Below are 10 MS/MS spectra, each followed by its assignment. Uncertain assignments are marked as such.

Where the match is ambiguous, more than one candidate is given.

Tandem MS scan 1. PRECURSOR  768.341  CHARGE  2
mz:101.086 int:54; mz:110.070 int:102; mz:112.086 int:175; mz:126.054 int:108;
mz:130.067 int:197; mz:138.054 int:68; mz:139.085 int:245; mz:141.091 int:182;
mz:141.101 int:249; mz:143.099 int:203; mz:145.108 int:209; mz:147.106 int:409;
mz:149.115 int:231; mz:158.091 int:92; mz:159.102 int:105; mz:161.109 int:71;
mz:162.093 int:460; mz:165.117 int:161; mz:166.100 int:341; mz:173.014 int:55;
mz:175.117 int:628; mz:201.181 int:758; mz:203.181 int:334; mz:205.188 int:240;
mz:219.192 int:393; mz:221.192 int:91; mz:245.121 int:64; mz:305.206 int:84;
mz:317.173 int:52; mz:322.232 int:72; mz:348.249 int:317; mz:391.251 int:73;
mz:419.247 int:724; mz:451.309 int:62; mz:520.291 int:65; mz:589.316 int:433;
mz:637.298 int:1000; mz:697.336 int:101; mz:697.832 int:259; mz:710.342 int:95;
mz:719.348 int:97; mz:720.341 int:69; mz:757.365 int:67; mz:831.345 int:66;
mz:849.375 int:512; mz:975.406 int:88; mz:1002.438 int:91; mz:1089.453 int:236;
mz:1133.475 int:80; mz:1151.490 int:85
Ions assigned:
637.298 → y6
419.247 → b1
175.117 → y1
849.375 → y8
589.316 → b3-H3PO4
112.086 → immonium R-NH3
719.348 → prec-H3PO4²⁺
158.091 → y1-NH3
245.121 → y2-NH3
Leading candidate: (itraq8)-NTS(ph)PDGGNFSR [0.85]; something unlisted [0.15]
Elemental formula: C53[13C]7H95N19[15N]O25P | Theoretical neutral mass: 1534.6720 Da | Backbone bonds with an ion: 4 of 10 | Observed mass: 1534.667 Da

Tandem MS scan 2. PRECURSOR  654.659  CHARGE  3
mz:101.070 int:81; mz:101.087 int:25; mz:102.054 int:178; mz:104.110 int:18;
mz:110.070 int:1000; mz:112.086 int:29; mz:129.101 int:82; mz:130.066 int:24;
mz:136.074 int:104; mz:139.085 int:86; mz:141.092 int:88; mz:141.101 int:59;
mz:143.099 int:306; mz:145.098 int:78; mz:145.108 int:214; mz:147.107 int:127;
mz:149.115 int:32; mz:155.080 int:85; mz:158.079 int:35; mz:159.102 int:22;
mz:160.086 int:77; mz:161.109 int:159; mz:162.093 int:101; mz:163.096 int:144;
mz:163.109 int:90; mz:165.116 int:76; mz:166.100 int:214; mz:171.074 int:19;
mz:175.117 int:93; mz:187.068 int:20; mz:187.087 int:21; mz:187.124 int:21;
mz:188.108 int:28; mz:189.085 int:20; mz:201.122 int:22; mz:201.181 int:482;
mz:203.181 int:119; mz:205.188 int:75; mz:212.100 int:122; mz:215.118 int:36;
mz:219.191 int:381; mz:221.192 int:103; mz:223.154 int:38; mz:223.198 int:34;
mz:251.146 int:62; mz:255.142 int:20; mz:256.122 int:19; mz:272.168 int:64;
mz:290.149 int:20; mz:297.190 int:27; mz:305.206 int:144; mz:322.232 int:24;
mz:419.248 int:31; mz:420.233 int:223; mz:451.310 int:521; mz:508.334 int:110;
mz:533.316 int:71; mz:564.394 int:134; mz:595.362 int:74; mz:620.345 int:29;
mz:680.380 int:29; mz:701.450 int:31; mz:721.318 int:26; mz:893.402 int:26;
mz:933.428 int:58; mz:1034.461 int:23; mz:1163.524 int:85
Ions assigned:
110.070 → immonium H
451.310 → y1
420.233 → b1
102.054 → immonium E
305.206 → tag ion
564.394 → y2
1163.524 → b8-H3PO4
533.316 → b2
933.428 → b6-H3PO4
701.450 → y3
620.345 → b3
Leading candidate: (itraq8)-DLSES(ph)DTEHLK(itraq8) [0.75]; (itraq8)-DLSESDT(ph)EHLK(itraq8) [0.20]
The site of the modification is ambiguous.
Observed mass: 1960.955 Da

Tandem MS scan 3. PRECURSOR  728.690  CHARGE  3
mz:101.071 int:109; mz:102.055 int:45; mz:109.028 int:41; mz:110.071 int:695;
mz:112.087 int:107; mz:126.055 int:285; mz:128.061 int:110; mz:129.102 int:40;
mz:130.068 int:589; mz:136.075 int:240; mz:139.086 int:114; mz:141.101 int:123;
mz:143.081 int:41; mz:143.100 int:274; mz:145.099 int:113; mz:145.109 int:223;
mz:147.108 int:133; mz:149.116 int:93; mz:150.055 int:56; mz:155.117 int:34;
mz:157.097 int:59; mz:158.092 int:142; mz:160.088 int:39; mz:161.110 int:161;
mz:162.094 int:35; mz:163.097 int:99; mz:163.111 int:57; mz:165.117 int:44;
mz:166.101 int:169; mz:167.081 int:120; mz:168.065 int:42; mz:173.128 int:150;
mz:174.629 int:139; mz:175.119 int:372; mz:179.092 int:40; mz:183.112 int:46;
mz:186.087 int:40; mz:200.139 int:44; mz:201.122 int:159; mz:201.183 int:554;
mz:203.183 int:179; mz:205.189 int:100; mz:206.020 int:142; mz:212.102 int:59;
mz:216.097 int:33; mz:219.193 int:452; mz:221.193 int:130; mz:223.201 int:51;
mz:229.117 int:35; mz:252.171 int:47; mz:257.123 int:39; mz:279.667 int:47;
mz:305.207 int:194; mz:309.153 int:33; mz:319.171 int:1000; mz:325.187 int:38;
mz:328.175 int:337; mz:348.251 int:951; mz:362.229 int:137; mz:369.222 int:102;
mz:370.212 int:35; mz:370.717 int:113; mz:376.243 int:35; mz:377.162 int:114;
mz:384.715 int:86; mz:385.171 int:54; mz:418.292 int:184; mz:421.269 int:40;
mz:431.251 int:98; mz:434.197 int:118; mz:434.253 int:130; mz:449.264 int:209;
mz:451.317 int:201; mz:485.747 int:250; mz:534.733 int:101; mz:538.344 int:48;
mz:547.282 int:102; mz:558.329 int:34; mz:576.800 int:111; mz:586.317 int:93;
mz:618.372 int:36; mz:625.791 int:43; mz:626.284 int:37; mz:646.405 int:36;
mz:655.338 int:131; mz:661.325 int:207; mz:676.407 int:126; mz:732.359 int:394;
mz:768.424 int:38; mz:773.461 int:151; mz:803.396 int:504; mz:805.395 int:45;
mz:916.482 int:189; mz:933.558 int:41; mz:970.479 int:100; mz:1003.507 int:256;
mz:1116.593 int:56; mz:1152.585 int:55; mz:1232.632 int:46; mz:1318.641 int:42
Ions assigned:
319.171 → y3
110.071 → immonium H
803.396 → y8
732.359 → y7
175.119 → y1
328.175 → b4-H3PO4²⁺
1003.507 → y10
485.747 → b7-H3PO4²⁺
449.264 → b2
661.325 → y6
916.482 → y9
201.122 → internal IS
173.128 → internal IS-CO
158.092 → y1-NH3
362.229 → b1
655.338 → b4-H3PO4
434.197 → y4
377.162 → b4²⁺
112.087 → immonium R-NH3
547.282 → y5
534.733 → b7²⁺
970.479 → b7-H3PO4
431.251 → b2-H2O
586.317 → b3
384.715 → b5-H3PO4²⁺
1116.593 → y11
183.112 → internal IS-H2O
625.791 → b9-H2O²⁺
1318.641 → y13
143.081 → internal AA
421.269 → a2
186.087 → internal AN
257.123 → internal AAN
160.088 → y3²⁺
768.424 → b5-H3PO4
229.117 → internal DL
558.329 → a3
Leading candidate: (itraq8)-GSHS(ph)ISDLSLAANLDGSR [0.98]
Elemental formula: C80[13C]7H147N27[15N]O35P | Theoretical neutral mass: 2183.0526 Da | Backbone bonds with an ion: 15 of 17 | Observed mass: 2183.048 Da

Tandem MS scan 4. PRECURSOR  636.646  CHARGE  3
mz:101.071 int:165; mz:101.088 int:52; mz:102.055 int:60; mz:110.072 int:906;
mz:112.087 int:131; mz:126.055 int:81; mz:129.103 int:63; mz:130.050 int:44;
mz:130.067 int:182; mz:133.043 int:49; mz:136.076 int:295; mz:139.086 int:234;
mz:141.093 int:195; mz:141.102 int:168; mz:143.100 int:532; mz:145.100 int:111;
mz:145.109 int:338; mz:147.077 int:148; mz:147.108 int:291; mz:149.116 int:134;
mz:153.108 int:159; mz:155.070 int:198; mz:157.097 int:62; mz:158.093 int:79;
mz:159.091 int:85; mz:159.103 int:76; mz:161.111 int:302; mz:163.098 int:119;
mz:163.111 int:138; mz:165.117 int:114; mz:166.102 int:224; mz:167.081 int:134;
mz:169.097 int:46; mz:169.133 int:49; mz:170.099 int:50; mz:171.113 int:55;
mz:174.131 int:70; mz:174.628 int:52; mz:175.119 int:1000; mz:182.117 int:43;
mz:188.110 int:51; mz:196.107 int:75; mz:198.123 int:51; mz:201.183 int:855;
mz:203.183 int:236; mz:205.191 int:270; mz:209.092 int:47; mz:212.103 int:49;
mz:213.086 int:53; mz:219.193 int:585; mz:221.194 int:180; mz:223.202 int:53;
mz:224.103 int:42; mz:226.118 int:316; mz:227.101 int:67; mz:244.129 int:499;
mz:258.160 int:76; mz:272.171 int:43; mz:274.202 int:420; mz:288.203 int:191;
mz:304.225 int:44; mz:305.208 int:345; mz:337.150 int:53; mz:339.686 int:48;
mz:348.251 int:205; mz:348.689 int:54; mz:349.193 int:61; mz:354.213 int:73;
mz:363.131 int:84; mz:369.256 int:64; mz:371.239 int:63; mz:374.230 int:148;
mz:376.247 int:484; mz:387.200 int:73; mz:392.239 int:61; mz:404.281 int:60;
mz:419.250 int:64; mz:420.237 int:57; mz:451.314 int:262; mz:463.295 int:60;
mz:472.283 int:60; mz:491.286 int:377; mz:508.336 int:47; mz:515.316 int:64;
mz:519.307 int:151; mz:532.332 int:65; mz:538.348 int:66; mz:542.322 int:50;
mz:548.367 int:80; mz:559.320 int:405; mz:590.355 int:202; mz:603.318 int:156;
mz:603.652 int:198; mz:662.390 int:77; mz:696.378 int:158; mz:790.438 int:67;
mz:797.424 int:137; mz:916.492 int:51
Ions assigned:
175.119 → y1
110.072 → immonium H
559.320 → y5
491.286 → b1
590.355 → b2
696.378 → y6
797.424 → y7
112.087 → immonium R-NH3
159.091 → immonium W
158.093 → y1-NH3
354.213 → y3-NH3
790.438 → b4
371.239 → y3
102.055 → immonium E
463.295 → a1
472.283 → y4
348.689 → y6²⁺
916.492 → b6-H3PO4
339.686 → y6-H2O²⁺
Leading candidate: (itraq8)-WVAEGS(ph)PTHSTPVR [0.98]
Elemental formula: C74[13C]7H127N23[15N]O27P | Theoretical neutral mass: 1906.9245 Da | Backbone bonds with an ion: 9 of 13 | Observed mass: 1906.916 Da

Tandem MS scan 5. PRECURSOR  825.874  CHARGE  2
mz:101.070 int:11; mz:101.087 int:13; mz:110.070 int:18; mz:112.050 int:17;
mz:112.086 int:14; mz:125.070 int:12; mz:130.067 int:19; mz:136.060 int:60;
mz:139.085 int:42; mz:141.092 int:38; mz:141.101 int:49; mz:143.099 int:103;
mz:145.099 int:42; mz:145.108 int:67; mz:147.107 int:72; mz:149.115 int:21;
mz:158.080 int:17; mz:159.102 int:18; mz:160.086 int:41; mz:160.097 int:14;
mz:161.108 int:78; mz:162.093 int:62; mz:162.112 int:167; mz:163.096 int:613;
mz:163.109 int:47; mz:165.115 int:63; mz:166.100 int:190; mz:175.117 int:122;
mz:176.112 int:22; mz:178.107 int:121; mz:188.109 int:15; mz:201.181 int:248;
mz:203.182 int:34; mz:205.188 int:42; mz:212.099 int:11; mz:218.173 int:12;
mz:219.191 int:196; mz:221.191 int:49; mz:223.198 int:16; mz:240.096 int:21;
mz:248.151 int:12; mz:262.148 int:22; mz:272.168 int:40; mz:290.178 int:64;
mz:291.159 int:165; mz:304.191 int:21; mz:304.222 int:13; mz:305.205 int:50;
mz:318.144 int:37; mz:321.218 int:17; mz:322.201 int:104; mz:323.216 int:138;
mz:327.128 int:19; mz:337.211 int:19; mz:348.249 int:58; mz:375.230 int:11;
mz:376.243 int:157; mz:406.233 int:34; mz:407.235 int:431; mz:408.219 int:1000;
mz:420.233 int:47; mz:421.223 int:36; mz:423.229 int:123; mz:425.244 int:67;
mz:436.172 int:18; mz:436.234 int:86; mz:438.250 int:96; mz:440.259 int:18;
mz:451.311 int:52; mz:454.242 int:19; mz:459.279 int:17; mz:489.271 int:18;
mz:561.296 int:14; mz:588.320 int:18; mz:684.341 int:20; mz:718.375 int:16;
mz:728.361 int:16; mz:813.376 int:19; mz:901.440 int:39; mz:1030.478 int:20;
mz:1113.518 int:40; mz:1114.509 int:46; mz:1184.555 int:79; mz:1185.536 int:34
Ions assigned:
376.243 → b1
175.117 → y1
348.249 → a1
901.440 → y9-H3PO4
262.148 → y2
1030.478 → y10-H3PO4
588.320 → b3-CH4SO
489.271 → y4
459.279 → b2-CH4SO
718.375 → y6
112.086 → immonium R-NH3
375.230 → y3
101.070 → immonium Q
Leading candidate: (itraq8)-AM(ox)EGGS(ph)QTNISR [0.90]
Elemental formula: C55[13C]7H108N20[15N]O27PS | Theoretical neutral mass: 1649.7387 Da | Backbone bonds with an ion: 6 of 11 | Observed mass: 1649.733 Da

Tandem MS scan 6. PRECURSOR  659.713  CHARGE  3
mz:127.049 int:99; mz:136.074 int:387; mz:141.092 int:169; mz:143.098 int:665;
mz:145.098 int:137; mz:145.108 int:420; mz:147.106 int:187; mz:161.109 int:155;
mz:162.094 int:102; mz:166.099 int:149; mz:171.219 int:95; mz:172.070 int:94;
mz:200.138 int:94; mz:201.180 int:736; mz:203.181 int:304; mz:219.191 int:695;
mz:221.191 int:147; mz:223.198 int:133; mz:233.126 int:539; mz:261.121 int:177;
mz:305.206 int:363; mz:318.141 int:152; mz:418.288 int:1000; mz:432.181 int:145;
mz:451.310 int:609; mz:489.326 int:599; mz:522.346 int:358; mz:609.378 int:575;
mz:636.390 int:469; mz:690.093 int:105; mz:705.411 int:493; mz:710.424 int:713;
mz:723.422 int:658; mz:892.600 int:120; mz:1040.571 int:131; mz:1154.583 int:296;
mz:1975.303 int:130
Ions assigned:
418.288 → b1
710.424 → y4
723.422 → b4
451.310 → y1
489.326 → b2
609.378 → y3
233.126 → internal PY-CO
705.411 → b4-H2O
636.390 → b3
136.074 → immonium Y
305.206 → tag ion
522.346 → y2
261.121 → internal PY
318.141 → internal PYG
432.181 → internal PYGN
172.070 → internal GN
Leading candidate: (itraq8)-IAFSPYGNITSAK(itraq8) [0.99]
Elemental formula: C77[13C]14H145N21[15N]2O25 | Theoretical neutral mass: 1976.1192 Da | Backbone bonds with an ion: 8 of 12 | Observed mass: 1976.117 Da

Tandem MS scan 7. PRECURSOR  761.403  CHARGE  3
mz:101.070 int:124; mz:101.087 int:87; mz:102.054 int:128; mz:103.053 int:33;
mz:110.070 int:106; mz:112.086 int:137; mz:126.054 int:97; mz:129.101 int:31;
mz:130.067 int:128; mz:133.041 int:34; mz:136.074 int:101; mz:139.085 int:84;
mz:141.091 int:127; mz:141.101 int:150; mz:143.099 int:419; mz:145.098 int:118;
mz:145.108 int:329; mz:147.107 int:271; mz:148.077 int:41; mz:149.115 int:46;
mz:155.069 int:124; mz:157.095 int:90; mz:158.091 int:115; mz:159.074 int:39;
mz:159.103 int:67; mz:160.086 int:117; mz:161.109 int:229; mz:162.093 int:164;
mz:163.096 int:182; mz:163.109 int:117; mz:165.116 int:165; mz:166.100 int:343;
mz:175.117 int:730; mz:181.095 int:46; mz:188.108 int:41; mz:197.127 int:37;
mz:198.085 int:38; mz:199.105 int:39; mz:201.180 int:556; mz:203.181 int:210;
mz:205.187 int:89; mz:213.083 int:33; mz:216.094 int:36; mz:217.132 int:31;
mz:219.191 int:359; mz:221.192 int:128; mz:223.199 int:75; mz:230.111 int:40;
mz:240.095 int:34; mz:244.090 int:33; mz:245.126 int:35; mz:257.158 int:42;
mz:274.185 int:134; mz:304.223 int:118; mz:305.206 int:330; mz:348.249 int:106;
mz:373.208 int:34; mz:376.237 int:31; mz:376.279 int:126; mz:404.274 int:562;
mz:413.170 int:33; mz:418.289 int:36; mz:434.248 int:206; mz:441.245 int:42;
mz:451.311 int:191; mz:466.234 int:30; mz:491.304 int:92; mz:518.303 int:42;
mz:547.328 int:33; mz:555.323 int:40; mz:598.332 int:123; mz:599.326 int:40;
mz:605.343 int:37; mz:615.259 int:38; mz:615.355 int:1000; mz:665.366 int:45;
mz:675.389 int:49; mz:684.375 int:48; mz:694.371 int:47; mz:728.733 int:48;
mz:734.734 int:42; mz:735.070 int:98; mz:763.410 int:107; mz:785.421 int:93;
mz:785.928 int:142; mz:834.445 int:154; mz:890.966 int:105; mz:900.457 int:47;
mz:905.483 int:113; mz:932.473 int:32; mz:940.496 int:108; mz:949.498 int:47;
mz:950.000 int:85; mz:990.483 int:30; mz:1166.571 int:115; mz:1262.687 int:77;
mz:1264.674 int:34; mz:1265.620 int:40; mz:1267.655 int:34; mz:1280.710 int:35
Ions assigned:
615.355 → y5
175.117 → y1
404.274 → b1
305.206 → tag ion
834.445 → b7
785.928 → b15-H3PO4²⁺ M+1
112.086 → immonium R-NH3
274.185 → y2
376.279 → a1
598.332 → y5-NH3
158.091 → y1-NH3
905.483 → b8
763.410 → b6
890.966 → y19-H3PO4²⁺
785.421 → b15-H3PO4²⁺
491.304 → b2
728.733 → prec-H3PO4³⁺
684.375 → y6-H3PO4
694.371 → b13²⁺
257.158 → y2-NH3
441.245 → internal PPFV
518.303 → y4
230.111 → internal TGA
198.085 → internal GGT-H2O
605.343 → b4
216.094 → internal GGT
Leading candidate: (itraq8)-VSGGTGAAPTAGRLS(ph)PPFVR [0.90]
Elemental formula: C90[13C]7H161N29[15N]O31P | Theoretical neutral mass: 2281.1887 Da | Backbone bonds with an ion: 11 of 19 | Observed mass: 2281.187 Da

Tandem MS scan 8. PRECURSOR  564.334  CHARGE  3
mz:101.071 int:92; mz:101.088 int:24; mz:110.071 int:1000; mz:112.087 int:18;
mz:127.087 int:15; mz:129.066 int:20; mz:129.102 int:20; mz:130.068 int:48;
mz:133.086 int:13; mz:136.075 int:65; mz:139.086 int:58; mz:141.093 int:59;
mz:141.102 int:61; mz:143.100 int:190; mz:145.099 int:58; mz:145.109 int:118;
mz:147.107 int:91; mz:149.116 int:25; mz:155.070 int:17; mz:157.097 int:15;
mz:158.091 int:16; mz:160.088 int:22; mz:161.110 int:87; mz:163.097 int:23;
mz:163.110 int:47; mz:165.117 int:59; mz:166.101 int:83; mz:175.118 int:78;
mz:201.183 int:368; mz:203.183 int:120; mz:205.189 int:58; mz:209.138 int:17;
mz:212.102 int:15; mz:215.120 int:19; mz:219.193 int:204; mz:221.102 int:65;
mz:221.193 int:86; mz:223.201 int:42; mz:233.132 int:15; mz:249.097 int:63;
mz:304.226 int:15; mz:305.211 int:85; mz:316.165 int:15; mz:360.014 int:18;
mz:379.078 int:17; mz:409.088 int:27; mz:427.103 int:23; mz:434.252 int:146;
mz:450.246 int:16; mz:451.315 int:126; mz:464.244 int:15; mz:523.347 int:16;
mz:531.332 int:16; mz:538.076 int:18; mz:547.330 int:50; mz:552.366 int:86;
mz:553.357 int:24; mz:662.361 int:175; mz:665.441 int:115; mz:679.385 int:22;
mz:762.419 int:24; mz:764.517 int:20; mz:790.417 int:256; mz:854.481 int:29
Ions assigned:
110.071 → immonium H
790.417 → b4
662.361 → b3
434.252 → b1
451.315 → y1
665.441 → y3
101.071 → immonium Q
552.366 → y2
305.211 → tag ion
547.330 → b2
762.419 → a4
764.517 → y4
464.244 → b5²⁺
Leading candidate: (itraq8)-EIDQHVLTK(itraq8) [0.99]
Elemental formula: C61[13C]14H127N19[15N]2O22 | Theoretical neutral mass: 1689.9875 Da | Backbone bonds with an ion: 8 of 8 | Observed mass: 1689.980 Da

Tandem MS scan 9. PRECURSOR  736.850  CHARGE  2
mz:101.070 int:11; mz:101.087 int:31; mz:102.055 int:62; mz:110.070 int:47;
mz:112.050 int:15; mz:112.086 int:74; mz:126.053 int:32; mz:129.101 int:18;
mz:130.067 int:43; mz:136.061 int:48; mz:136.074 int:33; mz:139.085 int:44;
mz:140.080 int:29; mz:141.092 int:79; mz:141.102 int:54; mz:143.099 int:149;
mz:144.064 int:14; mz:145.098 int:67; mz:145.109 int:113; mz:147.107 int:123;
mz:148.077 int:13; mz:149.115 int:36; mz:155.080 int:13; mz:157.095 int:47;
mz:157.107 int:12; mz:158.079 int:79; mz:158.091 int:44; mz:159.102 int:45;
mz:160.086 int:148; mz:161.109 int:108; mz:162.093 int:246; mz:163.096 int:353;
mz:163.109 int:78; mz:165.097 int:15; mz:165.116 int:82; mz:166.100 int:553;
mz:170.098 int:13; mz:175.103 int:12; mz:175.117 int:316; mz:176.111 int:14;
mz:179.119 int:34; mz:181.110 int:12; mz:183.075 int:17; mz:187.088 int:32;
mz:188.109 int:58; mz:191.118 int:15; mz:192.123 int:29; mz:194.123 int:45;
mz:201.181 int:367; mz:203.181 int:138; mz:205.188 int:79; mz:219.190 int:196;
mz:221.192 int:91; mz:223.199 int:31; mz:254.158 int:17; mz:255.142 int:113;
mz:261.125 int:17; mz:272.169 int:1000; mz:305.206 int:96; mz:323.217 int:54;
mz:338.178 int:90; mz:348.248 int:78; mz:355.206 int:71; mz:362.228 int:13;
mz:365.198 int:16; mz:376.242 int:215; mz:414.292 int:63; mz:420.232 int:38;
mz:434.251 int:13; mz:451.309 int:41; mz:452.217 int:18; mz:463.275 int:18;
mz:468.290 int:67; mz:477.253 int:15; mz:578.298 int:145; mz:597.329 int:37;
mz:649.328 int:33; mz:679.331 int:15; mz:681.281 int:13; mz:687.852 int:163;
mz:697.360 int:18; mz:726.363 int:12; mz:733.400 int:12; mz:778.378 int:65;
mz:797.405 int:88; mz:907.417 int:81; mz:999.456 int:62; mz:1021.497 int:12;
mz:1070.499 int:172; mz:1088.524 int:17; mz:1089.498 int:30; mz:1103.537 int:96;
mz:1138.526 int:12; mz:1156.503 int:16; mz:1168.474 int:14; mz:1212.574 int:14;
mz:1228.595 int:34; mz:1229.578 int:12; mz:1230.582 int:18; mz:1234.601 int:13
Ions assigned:
272.169 → y2
175.117 → y1
376.242 → b1
687.852 → prec-H3PO4²⁺
578.298 → b3
255.142 → y2-NH3
305.206 → tag ion
1103.537 → b8-H3PO4
797.405 → y7-H3PO4
907.417 → b6
348.248 → a1
112.086 → immonium R-NH3
355.206 → y3-H3PO4
468.290 → y4-H3PO4
778.378 → b5
999.456 → y9-H3PO4
102.055 → immonium E
158.091 → y1-NH3
597.329 → y5-H3PO4
649.328 → b4
463.275 → b2
254.158 → y2-H2O
157.107 → y1-H2O
726.363 → y6-H3PO4
Leading candidate: (itraq8)-ASDAEELT(ph)PR [0.99]
Elemental formula: C51[13C]7H98N16[15N]O25P | Theoretical neutral mass: 1471.6863 Da | Backbone bonds with an ion: 8 of 9 | Observed mass: 1471.685 Da

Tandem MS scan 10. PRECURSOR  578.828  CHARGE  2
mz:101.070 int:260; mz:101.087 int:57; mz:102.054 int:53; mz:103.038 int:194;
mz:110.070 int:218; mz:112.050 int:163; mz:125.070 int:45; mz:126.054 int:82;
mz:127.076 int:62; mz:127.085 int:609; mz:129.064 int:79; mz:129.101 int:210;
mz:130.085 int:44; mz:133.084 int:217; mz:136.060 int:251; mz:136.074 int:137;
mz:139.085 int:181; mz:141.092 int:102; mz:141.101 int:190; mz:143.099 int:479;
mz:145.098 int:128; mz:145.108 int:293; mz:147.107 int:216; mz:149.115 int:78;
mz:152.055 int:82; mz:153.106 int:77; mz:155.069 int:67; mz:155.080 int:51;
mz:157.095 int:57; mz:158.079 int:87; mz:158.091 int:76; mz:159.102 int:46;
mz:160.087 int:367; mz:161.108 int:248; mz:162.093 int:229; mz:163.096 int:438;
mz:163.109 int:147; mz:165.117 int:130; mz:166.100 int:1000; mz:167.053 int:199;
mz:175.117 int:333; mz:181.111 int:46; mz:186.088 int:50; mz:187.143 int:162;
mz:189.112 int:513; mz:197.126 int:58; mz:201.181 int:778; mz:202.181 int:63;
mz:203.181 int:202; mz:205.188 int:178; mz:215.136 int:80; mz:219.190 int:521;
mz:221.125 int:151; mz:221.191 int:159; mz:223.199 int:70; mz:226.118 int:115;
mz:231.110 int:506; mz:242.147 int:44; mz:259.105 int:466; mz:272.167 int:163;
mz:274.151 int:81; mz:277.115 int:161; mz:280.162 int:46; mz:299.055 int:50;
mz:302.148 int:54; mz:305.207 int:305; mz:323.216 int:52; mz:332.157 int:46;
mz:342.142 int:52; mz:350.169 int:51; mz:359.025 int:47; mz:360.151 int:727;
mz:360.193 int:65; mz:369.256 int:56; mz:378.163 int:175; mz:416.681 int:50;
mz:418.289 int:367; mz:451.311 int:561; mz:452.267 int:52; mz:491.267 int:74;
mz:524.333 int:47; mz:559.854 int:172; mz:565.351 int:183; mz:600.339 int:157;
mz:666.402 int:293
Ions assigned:
360.151 → b3-H2O
451.311 → y1
259.105 → b2-H2O
305.207 → tag ion
666.402 → y3
565.351 → y2
378.163 → b3
277.115 → b2
102.054 → a1
350.169 → a3
Leading candidate: (ac)-SFTLTNK(itraq8) [0.95]
Elemental formula: C45[13C]7H85N12[15N]O16 | Theoretical neutral mass: 1155.6442 Da | Backbone bonds with an ion: 5 of 6 | Observed mass: 1155.641 Da

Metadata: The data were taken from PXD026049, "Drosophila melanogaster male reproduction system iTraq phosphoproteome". Origin (species): Drosophila melanogaster. Sample details: material: male reproductive system (testis, accessory gland, ejaculatory duct, ejaculatory bulb); extract: TiO2 phosphopeptide enrichment; mixed conditions: Wolbachia wMel-infected and uninfected males, 3 replicates each. Peptides were generated by digestion with trypsin. Setup: Q Exactive HF, HCD.